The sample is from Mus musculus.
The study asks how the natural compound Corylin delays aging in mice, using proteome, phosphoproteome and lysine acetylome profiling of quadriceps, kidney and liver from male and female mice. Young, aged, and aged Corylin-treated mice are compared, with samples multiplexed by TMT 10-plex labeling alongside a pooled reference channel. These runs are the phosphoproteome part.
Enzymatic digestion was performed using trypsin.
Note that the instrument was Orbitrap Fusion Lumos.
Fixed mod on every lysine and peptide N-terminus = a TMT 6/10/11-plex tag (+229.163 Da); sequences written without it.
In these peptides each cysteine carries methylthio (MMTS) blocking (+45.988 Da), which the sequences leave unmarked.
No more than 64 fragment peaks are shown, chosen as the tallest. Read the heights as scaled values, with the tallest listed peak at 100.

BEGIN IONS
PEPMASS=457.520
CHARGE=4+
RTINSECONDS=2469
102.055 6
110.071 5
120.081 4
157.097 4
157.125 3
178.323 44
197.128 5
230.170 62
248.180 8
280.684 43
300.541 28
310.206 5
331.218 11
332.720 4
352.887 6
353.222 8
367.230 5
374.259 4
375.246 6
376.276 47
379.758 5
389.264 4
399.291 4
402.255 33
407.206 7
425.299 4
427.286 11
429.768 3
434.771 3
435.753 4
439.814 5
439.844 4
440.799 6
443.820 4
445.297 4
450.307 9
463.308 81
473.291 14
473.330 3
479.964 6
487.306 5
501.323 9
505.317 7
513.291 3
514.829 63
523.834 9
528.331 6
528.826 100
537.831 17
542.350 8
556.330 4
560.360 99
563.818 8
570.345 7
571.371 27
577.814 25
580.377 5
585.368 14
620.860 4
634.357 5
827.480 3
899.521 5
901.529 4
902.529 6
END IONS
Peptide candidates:
1) TAVS[Phospho]KEIPSK (99%)
PTMs: phosphorylation on S4 | Molecular formula: C70[13C]12H143N15[15N]3O25P | Monoisotopic mass: 1826.0523 Da | Share of listed intensity explained: 62% | Backbone bonds with an ion: 9 of 9 | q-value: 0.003 | Measured neutral mass: 1826.051 Da
Assigned peaks: 102.055 -> E immonium, 230.170 -> tag ion, 280.684 -> y3++, 331.218 -> b1, 374.259 -> a2, 376.276 -> y1, 402.255 -> b2, 445.297 -> y2-H2O, 463.308 -> y2, 473.330 -> a3, 487.306 -> internal KE, 501.323 -> b3, 513.291 -> b5++, 528.826 -> b6-H3PO4++, 542.350 -> y3-H2O, 560.360 -> y3, 570.345 -> b4-H3PO4, 571.371 -> y6-H2O++, 577.814 -> b6++, 580.377 -> y6++, 585.368 -> b7-H3PO4++, 634.357 -> b7++